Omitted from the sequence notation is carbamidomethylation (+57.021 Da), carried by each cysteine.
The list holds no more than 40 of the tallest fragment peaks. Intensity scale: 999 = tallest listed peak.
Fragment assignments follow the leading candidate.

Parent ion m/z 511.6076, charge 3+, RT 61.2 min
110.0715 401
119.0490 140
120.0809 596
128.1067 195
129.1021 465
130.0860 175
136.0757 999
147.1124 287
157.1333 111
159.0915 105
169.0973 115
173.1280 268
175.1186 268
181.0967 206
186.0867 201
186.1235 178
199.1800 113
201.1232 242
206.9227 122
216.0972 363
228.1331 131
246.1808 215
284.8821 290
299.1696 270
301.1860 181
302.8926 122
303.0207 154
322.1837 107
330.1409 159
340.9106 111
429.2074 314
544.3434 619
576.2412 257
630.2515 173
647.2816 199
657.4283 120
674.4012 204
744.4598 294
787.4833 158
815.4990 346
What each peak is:
y1 147.1124
y2 246.1808
y5 544.3434
y6 657.4283
y7 744.4598
y8 815.4990
b2 216.0972
b3 330.1409
b4 429.2074
b5 576.2412
b6 647.2816
y1-H2O 129.1021
y1-NH3 130.0860
b6-NH3 630.2515
internal-IAN 299.1696
Candidates:
- SQNVM(+15.99)AAASIANIVK (99%)
Mass error: -1.2 ppm
Intensity explained: 43%
Source protein: T-complex protein 1 subunit alpha (TCP1, P17987)
Residues: 19-33
Taxon: Homo sapiens
Measured neutral mass: 1531.801 Da
Stretches of unproven order: S1-Q2, A11-I13

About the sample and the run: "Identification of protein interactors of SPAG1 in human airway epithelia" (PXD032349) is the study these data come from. Species: Homo sapiens. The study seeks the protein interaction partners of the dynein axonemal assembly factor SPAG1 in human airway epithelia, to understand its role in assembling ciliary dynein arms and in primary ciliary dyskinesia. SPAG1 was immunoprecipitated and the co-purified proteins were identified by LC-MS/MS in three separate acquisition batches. Cleaved with trypsin. Note that the data were acquired on Q Exactive HF with HCD fragmentation.